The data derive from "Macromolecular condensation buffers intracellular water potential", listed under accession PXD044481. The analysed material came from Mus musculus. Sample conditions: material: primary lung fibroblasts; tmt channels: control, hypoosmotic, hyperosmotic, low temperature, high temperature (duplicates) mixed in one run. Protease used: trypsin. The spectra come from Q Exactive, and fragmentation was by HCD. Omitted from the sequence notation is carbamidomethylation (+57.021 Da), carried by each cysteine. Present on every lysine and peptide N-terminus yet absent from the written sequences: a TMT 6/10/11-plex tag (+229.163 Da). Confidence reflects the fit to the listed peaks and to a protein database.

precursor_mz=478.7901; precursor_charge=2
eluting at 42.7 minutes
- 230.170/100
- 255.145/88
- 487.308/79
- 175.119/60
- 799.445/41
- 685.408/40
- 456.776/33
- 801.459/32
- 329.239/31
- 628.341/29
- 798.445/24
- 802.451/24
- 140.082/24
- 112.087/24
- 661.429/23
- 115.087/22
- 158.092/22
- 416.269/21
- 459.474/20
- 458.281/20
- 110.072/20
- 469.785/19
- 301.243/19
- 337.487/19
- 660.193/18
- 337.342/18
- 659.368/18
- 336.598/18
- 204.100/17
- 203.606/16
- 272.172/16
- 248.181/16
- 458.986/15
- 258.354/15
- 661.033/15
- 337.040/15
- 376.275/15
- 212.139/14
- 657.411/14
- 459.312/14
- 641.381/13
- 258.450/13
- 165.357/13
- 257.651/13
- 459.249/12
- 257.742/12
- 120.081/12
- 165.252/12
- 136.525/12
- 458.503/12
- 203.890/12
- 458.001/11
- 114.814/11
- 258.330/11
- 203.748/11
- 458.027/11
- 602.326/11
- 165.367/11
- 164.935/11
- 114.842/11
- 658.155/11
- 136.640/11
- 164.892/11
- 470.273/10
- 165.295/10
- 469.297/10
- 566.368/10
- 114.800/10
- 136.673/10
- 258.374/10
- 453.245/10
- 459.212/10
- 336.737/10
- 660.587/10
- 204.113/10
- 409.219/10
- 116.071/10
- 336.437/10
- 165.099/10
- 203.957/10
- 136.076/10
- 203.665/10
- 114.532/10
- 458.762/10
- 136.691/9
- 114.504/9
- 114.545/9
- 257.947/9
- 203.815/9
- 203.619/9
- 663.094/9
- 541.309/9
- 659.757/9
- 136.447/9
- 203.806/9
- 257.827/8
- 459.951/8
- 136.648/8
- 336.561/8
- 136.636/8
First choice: VSAPTPR
Confidence: highly likely
Calculated mass: 955.5654 Da; Matched intensity: 36%; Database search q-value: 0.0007; Protein's organism: Mus musculus; Observed mass: 955.566 Da; Residues the ladder does not order: P4-T5
Interpreted peaks: 230.170 [tag ion] | 255.145 [y_2-NH3] | 487.308 [b_3] | 175.119 [y_1] | 685.408 [b_5] | 329.239 [b_1] | 628.341 [y_6] | 112.087 [R-NH3 immonium] | 158.092 [y_1-NH3] | 416.269 [b_2] | 469.785 [precursor-H2O 2+] | 301.243 [a_1] | 272.172 [y_2] | 657.411 [a_5] | 459.312 [a_3] | 470.273 [y_4] | 469.297 [b_3-H2O] | 453.245 [y_4-NH3] | 541.309 [y_5]